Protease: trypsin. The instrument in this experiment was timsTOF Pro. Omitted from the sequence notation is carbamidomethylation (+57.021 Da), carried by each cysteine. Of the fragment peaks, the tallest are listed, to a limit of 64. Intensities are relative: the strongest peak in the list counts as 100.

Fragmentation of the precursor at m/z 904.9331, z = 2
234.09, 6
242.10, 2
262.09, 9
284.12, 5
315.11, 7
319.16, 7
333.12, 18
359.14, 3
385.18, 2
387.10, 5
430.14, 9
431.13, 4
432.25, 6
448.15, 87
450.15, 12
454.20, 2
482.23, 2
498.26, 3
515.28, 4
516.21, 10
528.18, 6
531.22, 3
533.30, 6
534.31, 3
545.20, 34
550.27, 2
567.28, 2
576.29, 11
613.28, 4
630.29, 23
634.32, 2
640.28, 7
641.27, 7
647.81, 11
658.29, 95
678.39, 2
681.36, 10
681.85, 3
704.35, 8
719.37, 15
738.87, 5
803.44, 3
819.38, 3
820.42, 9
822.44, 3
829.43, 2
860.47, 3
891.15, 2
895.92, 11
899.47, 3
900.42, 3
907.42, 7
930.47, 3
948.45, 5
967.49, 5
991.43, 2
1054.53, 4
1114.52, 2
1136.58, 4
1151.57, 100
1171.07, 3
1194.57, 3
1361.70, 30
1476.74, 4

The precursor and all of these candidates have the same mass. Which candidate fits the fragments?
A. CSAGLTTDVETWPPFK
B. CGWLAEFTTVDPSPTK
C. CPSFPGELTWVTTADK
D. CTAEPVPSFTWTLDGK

D
Matched b and y ions: 0 for A, 1 for B, 1 for C and 14 for D.

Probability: 99%
Assigned peaks: 319.16: y3, 432.25: y4, 533.30: y5, 719.37: y6, 820.42: y7, 967.49: y8, 1054.53: y9, 1151.57: y10, 576.29: y10(2+), 1476.74: y13, 738.87: y13(2+), 262.09: b2, 333.12: b3, 658.29: b6, 515.28: y5-H2O, 567.28: y10-H2O(2+), 315.11: b3-H2O, 640.28: b6-H2O, 234.09: a2, 630.29: a6, 895.92: precursor-H2O(2+)